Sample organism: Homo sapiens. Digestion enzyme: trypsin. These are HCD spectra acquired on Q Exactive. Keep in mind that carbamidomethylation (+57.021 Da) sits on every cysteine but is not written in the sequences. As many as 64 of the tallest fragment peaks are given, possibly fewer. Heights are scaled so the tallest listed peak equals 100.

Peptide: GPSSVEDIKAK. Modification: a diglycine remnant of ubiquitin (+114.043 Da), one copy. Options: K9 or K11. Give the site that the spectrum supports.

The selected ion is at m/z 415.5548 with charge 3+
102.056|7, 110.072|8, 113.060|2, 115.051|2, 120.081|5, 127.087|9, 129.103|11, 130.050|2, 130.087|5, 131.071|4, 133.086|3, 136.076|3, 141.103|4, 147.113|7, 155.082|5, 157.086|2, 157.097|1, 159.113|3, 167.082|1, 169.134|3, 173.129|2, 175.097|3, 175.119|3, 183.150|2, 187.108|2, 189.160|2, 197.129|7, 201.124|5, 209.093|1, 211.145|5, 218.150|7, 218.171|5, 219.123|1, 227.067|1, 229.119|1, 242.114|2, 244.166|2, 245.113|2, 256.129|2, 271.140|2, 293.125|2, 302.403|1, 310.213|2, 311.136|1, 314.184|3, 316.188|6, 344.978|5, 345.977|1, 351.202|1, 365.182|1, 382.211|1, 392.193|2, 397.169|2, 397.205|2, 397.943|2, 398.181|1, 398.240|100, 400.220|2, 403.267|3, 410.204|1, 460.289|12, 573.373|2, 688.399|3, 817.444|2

The site turns out to be K9: GPSSVEDIK[GG]AK. Localization to K9 is in line with y1 at 147.113 and y2 at 218.150; localization to K11 is not.

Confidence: high
Fragment ions: y1 at 147.113, y2 at 218.150, y3 at 460.289, y4 at 573.373, y5 at 688.399, y6 at 817.444, b2 at 155.082, b3 at 242.114, y1-H2O at 129.103, y1-NH3 at 130.087, y2-NH3 at 201.124, y6-H2O++ at 400.220, b4-H2O at 311.136, b5-H2O at 410.204, a2 at 127.087, immonium E at 102.056